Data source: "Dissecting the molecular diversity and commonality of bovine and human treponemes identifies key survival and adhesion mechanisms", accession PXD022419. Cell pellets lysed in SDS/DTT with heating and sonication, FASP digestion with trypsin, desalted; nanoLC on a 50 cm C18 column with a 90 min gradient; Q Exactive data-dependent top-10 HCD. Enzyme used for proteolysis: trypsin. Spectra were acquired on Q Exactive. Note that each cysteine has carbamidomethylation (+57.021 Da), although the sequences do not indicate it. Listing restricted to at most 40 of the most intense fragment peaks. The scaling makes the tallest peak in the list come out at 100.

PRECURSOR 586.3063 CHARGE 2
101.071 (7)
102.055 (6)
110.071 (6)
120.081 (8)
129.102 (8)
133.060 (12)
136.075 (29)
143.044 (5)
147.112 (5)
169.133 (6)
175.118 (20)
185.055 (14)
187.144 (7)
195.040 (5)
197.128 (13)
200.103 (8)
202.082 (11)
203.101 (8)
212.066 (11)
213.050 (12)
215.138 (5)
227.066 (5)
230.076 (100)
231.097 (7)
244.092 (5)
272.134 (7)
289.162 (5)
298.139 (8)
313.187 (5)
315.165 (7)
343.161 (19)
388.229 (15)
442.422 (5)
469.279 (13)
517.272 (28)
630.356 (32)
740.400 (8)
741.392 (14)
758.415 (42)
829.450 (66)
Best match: DNLAQIEVNR
Confidence in the match: 0.99
Chemical formula: C48H82N16O18
Explained intensity: 71%
Backbone bonds with an ion: 8 of 9
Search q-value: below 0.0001
Protein: Tetratricopeptide repeat protein (HMPREF9195_01500, A0AA87TEJ0)
Location: 245-254
Order taken from the database: D1-N2
Annotated peaks:
- b2, 230.076
- y7, 829.450
- y6, 758.415
- y5, 630.356
- y4, 517.272
- y1, 175.118
- b3, 343.161
- y3, 388.229
- y6-NH3, 741.392
- b2-NH3, 213.050
- b2-H2O, 212.066
- a2, 202.082
- int(AQ), 200.103
- y6-H2O, 740.400
- a3, 315.165
- Q immonium, 101.071
- y2-NH3, 272.134
- E immonium, 102.055
- int(LAQ), 313.187
- y2, 289.162